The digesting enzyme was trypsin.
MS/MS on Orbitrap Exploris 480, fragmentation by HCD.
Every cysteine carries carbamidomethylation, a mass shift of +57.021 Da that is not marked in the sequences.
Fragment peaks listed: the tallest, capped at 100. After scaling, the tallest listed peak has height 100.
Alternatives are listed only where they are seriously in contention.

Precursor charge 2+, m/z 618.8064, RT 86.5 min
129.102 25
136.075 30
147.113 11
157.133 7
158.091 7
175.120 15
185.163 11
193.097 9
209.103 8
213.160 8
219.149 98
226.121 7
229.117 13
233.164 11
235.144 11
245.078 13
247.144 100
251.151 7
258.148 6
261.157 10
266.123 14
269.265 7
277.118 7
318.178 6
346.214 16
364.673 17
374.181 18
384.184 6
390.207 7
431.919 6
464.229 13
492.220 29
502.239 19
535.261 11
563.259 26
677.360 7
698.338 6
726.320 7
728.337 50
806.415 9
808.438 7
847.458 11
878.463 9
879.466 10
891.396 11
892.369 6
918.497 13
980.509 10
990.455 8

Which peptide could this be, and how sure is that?
#1 FVVYPEAGHAF, probability 0.99

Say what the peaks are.
136.075: immonium Y
209.103: internal HA
219.149: a2
247.144: b2
266.123: internal AGH
346.214: b3
364.673: y7++
374.181: y3
492.220: internal PEAGH
502.239: y5
563.259: internal PEAGHA
728.337: y7
806.415: b7
891.396: y8
990.455: y9

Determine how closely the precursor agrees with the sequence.
Calculated m/z: 618.8060; error: +0.6 ppm.

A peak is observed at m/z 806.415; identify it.
The peak at m/z 806.415 is b7: the first 7 residues (FVVYPEA), charge 1+.